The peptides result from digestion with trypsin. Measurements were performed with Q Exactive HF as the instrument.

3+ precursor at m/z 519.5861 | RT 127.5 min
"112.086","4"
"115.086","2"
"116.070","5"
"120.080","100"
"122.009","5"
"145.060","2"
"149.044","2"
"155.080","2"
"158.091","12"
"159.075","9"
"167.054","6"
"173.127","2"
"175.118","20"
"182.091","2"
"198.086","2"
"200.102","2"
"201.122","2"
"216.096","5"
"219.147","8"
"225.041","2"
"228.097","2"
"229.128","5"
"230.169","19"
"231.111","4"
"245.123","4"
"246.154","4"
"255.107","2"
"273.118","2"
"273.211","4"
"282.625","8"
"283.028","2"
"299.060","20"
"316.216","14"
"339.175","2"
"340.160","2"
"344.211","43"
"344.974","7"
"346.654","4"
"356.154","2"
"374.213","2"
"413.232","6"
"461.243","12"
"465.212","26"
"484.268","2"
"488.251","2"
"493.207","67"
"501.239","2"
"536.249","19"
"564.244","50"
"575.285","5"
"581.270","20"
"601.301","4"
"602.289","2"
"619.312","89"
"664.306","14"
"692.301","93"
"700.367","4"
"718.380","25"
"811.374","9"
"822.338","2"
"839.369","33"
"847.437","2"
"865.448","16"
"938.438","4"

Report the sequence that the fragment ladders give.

Precursor: m/z 519.5861; charge: 3+; neutral mass: 1555.736 Da.

Here is the y series, read from the C-terminus and starting from water plus a proton (19.018):
y1 175.118: +156.100 = R
y2 246.154: +71.036 = A
y3 374.213: +128.059 = Q
y4 461.243: +87.030 = S
y6 619.312: +158.069 = possibly A + S, or G + T (order not shown)
y7 718.380: +99.068 = V
y8 865.448: +147.068 = F
The last y ion falls 691.30 short of MH+, which corresponds to a stretch of undetermined residues

b series, read from the N-terminus, starting from a proton (1.007):
b1 344.211: +343.204 = N with the terminal +229.16
b2 493.207: +148.996 = C(+45.99)
b3 564.244: +71.037 = A
b4 692.301: +128.057 = Q
b5 839.369: +147.068 = F
b6 938.438: +99.069 = V

So far the sequence reads [TMT6plex]-NC[Methylthio]AQFV[158.069 Da]SQAR, with masses in place of the unread parts.

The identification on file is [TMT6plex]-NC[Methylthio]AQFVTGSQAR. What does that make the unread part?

158.069: TG, 158.069 by calculation
Whole peptide: calculated 1555.744 Da, measured 1555.736.

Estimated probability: 0.99
Assignments: 112.09 [R-17 immonium], 120.08 [F immonium], 145.06 [internal-GS], 158.09 [y1-17], 159.08 [internal-TG], 173.13 [internal-VT-28], 175.12 [y1], 198.09 [internal-SQ-18], 200.10 [internal-AQ], 201.12 [internal-VT], 216.10 [internal-SQ], 229.13 [y2-17], 230.17 [intact tag], 246.15 [y2], 255.11 [internal-GSQ-18], 273.12 [internal-GSQ], 316.22 [a1], 344.21 [b1], 374.21 [y3], 461.24 [y4], 465.21 [a2], 488.25 [y9-18^2], 493.21 [b2], 501.24 [y5-17], 536.25 [a3], 564.24 [b3], 601.30 [y6-18], 602.29 [y6-17], 619.31 [y6], 664.31 [a4], 692.30 [b4], 700.37 [y7-18], 718.38 [y7], 811.37 [a5], 822.34 [b5-17], 839.37 [b5], 847.44 [y8-18], 865.45 [y8], 938.44 [b6]